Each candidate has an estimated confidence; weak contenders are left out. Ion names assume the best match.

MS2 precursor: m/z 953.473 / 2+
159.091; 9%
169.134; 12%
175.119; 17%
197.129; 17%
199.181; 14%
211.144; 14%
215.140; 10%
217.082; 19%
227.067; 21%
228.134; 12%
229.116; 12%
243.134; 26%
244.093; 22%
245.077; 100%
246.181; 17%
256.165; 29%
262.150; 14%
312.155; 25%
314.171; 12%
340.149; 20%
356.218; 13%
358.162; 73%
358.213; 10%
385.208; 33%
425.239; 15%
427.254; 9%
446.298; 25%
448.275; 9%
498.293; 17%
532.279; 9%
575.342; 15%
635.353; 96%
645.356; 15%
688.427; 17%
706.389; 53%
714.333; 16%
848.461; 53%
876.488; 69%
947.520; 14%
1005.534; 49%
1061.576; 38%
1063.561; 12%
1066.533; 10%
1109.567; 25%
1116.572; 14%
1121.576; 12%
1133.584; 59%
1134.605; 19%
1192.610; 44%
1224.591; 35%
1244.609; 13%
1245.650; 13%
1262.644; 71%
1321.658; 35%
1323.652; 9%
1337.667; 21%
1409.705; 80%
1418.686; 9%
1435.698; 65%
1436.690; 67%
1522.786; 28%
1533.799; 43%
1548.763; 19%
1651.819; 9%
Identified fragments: {"y2": 246.181, "y4": 446.298, "y5": 575.342, "y6": 688.427, "y7": 848.461, "y8": 947.520, "y9": 1061.576, "y10": 1192.610, "y11": 1321.658, "y12": 1435.698, "b2": 245.077, "b3": 358.162, "b6": 714.333, "b2-H2O": 227.067, "b3-H2O": 340.149, "a2": 217.082, "y12+i": 1436.690}
Best match: EDIINEMNVC[+57.0215]IESIVK
Estimated confidence: 0.99
Elemental formula: C80H136N20O29S2
Theoretical neutral mass: 1904.9224 Da
Observed mass: 1904.931 Da
Residues the ladder does not order: E1-D2, S13-I14, V15-K16
Another precursor seems to contribute: AALELFEQEGLAPYLSR [z=2] - y1 175.119, b3 256.165, y2 262.150, b4 385.208, b5 498.293, y5 635.353, y6 706.389, y9 1005.534, y11 1262.644, y12 1409.705, y13 1522.786

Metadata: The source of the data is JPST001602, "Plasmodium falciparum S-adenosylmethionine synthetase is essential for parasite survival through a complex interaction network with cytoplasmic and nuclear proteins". Conditions of this sample: organism: Plasmodium falciparum; strain: NF54; extract: streptavidin pull-down of biotinylated proteins; method: nanoLC-MS/MS Orbitrap Exploris 480 DDA positive mode. Enzymatic digestion was performed using trypsin. Fragmented using HCD.